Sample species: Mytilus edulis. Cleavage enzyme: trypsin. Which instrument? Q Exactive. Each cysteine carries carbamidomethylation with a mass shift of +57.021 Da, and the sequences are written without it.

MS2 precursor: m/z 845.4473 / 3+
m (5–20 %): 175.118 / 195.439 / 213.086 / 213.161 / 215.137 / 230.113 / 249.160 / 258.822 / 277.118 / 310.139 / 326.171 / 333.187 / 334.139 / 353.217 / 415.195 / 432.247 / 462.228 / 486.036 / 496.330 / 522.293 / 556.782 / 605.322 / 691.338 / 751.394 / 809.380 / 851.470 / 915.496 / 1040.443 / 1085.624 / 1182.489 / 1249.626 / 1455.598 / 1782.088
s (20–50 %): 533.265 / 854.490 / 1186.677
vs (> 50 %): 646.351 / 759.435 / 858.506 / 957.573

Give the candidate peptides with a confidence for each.
YSTFQVTPPDLVTQVVLIAESAR
Assignment confidence: fairly confident
Alternative assignments: none found

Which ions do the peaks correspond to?
  858.51 y(8)
  646.35 y(6)
  759.44 y(7)
  957.57 y(9)
  1186.68 y(11)
  533.27 y(5)
  854.49 y(16) 2+
  230.11 int TQ
  310.14 int PPD
  522.29 int PPDLV
  462.23 y(4)
  1085.62 y(10)
  1249.63 b(11)
  333.19 y(3)
  809.38 b(7)-H2O
  175.12 y(1)
  326.17 int PDL
  334.14 b(3)-H2O
  213.09 int PD
  213.16 int LV

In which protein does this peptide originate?
Phosphorylase b kinase regulatory subunit (MEDL_35947, A0A8S3SR19), residues 383 to 405.